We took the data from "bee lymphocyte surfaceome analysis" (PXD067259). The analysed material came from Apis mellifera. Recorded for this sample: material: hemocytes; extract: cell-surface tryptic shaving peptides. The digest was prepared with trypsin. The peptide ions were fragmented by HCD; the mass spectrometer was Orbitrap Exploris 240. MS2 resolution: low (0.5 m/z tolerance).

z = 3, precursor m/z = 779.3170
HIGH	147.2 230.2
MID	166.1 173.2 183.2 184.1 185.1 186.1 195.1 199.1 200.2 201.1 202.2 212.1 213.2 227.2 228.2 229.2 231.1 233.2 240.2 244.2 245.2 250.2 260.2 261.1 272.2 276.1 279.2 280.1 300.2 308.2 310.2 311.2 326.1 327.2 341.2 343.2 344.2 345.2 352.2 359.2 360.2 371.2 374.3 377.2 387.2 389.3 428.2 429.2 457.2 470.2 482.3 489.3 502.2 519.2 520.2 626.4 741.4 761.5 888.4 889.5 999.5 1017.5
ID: NDNLNDEDDQM[Oxidation]QFDHDNIK
Conf.: firm
Alternative assignments: nothing close
Mods: oxidation on M11 | Elemental formula: C93H138N28O41S | Bonds covered: 11 of 18 | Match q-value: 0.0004 | From protein: 25S rRNA (Cytosine-C(5))-methyltransferase nop2 (LOC726212, A0A7M7IJF7) | Position in protein: 176-194 | Order not fixed by the main ion series: N1-D2, N5-E7, D8-Q12
Explained peaks: y1 at 147.2, a2 at 202.2, b2-H2O at 212.1, b2 at 230.2, y2 at 260.2, b3-NH3 at 327.2, b3 at 344.2, y6^2+ at 371.2, y3 at 374.3, b4 at 457.2, y4 at 489.3, y5 at 626.4, y6 at 741.4, y12^2+ at 761.5, y7 at 888.4, y8-NH3 at 999.5